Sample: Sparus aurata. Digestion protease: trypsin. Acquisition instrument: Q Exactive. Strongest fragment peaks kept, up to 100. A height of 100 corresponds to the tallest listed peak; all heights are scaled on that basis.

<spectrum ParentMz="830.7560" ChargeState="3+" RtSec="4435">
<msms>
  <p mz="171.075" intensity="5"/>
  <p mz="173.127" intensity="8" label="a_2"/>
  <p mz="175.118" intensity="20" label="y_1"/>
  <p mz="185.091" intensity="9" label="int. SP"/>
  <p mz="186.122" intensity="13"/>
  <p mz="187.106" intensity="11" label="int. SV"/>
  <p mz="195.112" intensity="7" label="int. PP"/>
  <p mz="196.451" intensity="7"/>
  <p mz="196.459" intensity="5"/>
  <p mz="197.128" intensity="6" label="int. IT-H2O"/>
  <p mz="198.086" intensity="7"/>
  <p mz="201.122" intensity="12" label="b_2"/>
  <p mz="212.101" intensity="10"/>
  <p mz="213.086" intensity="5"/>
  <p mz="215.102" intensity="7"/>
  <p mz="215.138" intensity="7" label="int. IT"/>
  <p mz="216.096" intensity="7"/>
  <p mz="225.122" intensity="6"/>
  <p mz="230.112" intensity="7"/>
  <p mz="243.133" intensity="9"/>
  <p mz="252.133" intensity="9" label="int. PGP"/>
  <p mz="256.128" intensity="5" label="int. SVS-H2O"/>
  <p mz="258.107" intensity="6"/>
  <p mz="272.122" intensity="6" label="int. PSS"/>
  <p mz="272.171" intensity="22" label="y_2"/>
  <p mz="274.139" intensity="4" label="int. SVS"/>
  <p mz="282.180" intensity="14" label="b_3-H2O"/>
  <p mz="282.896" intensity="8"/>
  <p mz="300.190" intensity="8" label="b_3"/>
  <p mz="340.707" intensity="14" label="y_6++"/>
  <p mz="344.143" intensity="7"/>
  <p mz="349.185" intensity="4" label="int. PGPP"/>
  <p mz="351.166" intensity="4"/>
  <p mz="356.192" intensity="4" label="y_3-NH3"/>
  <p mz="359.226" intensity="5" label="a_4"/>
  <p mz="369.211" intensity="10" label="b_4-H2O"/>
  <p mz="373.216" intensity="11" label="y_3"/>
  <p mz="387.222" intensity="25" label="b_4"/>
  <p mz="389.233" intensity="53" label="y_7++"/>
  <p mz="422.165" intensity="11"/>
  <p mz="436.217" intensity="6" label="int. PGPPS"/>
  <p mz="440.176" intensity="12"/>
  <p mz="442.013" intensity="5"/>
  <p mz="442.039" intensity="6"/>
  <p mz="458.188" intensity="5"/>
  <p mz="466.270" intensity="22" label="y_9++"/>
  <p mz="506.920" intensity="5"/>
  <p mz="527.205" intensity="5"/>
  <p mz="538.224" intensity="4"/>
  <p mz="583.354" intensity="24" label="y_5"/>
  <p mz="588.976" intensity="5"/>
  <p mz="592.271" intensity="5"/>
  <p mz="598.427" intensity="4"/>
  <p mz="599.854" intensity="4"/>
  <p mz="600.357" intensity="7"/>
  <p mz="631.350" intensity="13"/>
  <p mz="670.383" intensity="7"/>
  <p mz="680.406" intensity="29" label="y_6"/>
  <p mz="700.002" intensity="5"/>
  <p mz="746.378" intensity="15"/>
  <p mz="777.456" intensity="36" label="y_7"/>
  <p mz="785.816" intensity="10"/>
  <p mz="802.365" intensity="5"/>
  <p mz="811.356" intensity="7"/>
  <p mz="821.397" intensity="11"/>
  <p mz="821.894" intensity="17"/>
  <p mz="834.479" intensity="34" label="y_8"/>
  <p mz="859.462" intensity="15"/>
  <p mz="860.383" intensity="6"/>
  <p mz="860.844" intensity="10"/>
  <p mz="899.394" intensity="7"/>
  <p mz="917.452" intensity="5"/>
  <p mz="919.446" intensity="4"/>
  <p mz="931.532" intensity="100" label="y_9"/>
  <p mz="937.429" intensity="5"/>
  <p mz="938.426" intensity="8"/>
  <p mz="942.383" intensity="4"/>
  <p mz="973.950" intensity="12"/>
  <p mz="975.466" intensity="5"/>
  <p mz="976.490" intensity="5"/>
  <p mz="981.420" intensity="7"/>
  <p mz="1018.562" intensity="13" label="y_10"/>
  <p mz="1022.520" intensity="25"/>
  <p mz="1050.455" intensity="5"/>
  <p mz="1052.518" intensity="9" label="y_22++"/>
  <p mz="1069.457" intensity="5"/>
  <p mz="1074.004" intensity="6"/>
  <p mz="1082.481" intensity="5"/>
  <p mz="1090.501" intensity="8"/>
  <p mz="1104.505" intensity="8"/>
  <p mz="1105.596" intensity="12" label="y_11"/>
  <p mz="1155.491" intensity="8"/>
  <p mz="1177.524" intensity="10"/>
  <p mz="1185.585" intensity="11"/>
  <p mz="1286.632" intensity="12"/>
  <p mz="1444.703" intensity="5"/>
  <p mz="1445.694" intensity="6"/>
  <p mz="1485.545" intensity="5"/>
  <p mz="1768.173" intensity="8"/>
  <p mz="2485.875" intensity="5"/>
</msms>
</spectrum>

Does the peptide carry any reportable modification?
Nope.

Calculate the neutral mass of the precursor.
The m/z less the proton mass (1.00728), all multiplied by 3, is 2489.246 Da.

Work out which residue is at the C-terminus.
Arginine, symbol R.

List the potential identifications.
LSVSPGPPSSSSNSTSSPGPPPITPR
Confidence: 99%

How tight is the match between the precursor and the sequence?
Against the calculated m/z of 830.7539, the error is +2.6 ppm.

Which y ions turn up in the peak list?
y1, y2, y3, y5, y6, y7, y8, y9, y10, y11 and y22.